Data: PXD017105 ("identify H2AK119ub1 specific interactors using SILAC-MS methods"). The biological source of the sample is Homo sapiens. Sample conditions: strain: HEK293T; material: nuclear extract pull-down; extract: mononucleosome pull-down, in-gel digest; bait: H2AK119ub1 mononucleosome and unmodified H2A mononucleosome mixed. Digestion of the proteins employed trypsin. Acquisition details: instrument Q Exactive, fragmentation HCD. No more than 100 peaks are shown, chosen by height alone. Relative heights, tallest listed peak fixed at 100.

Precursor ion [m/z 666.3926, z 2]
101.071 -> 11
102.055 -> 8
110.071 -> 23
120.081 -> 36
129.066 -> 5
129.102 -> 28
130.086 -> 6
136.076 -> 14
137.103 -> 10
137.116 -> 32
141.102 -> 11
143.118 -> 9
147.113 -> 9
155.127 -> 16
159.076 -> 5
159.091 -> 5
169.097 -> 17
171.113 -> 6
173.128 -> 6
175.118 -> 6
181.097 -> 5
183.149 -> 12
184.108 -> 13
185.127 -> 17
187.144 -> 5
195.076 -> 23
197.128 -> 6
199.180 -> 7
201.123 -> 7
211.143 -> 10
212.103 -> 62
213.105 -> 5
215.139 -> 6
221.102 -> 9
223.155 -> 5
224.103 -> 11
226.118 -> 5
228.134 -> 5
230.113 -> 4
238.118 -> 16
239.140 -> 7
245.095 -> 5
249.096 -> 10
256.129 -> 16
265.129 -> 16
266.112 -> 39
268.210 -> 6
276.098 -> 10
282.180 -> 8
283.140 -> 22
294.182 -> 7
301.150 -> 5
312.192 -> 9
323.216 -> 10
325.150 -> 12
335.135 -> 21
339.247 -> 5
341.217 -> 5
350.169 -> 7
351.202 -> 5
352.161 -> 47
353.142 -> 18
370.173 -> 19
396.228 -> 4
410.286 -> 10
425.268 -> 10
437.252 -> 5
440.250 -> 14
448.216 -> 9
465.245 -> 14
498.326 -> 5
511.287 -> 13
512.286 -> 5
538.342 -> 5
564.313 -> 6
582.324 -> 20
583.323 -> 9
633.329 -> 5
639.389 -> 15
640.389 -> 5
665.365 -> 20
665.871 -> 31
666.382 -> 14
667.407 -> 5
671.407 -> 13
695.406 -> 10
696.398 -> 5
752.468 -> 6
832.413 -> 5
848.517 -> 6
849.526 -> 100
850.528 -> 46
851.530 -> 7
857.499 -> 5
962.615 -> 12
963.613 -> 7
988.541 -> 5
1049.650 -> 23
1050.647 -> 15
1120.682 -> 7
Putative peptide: NPASLPLTQAALK[+8.0142]
Chance of being right: 0.99
Modified residues: a heavy SILAC label on K13
Formula: C53[13C]6H102N14[15N]2O18
Calculated monoisotopic mass: 1330.7700 Da
Share of listed intensity explained: 64%
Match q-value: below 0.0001
Protein: Treacle protein (TCOF1, Q13428)
Species: Homo sapiens
Measured neutral mass: 1330.771 Da
Order taken from the database: N1-P2
Assigned peaks: 101.071 imm. Q | 137.116 y1-18 | 141.102 int. PA-28 | 155.127 y1 | 159.076 int. AS | 169.097 int. PA | 173.128 int. SL-28 | 183.149 int. LP-28 | 184.108 a2 | 185.127 int. AL | 187.144 int. LT-28 | 195.076 b2-17 | 197.128 int. LT-18 | 201.123 int. SL | 211.143 int. LP | 212.103 b2 | 213.105 b2 iso1 | 215.139 int. LT | 230.113 int. TQ | 238.118 int. PAS-18 | 256.129 int. PAS | 265.129 b3-18 | 266.112 b3-17 | 268.210 y2 | 283.140 b3 | 294.182 int. PLT-18 | 301.150 int. TQA | 312.192 int. PLT | 339.247 y3 | 352.161 b4-18 | 353.142 b4-17 | 370.173 b4 | 410.286 y4 | 425.268 y8^2 | 440.250 int. PLTQ | 465.245 b5-18 | 511.287 int. PLTQA | 512.286 int. PLTQA iso1 | 538.342 y5 | 582.324 int. PLTQAA | 583.323 int. PLTQAA iso1 | 639.389 y6 | 640.389 y6 iso1 | 752.468 y7 | 849.526 y8 | 850.528 y8 iso1 | 851.530 y8 iso2 | 962.615 y9 | 963.613 y9 iso1 | 1049.650 y10 | 1050.647 y10 iso1 | 1120.682 y11